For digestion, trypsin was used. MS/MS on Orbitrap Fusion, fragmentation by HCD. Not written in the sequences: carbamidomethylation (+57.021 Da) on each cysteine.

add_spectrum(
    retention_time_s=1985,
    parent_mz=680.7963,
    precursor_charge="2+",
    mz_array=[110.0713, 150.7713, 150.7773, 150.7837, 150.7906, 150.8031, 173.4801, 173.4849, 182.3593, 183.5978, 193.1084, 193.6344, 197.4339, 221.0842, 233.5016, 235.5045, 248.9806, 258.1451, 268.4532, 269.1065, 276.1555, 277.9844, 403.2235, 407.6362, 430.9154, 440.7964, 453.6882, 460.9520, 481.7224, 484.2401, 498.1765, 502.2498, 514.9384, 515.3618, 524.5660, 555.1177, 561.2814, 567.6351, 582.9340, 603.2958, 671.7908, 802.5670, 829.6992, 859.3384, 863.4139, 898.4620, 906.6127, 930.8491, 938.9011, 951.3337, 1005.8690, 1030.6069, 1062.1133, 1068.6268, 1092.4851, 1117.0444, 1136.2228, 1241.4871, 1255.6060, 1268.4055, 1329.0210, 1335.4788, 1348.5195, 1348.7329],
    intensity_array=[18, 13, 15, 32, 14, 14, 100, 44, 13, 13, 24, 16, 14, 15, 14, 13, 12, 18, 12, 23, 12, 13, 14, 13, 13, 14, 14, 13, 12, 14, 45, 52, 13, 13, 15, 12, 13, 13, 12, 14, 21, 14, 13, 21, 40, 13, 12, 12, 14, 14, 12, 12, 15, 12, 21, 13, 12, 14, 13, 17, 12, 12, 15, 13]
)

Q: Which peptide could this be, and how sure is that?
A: HMNDPYTPEEK [99%]

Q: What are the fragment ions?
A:
110.07: imm(H)
258.15: y2-H2O
269.11: b2
276.16: y2
484.24: y4-H2O
498.18: b4
502.25: y4
603.30: y5
671.79: parent-H2O^2+
859.34: b7
863.41: y7
1092.49: y9

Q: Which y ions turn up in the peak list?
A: y2, y4, y5, y7 and y9.